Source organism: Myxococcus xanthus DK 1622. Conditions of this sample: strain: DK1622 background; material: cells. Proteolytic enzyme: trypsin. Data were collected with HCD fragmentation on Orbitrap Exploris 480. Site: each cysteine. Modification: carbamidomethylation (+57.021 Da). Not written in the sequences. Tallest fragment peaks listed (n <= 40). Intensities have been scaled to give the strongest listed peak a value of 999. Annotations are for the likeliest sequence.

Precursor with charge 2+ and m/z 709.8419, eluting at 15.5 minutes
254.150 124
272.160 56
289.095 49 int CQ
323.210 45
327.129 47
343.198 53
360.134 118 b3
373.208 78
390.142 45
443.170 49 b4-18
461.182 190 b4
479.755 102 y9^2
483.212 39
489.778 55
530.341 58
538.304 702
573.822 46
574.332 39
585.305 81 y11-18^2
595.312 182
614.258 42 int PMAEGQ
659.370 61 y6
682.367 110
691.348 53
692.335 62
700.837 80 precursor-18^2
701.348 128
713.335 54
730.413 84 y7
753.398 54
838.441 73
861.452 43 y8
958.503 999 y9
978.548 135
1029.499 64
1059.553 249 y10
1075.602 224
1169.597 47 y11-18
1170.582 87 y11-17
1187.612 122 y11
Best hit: ACQTPMAEGQVVK
Reliability: near certain
Modified residues: only the fixed ones; Precursor error: -0.1 ppm; Explained intensity: 49%; Protein: NADH dehydrogenase I, G subunit (MXAN_2728, Q1D8S8); Order taken from the database: A1-C2, E8-K13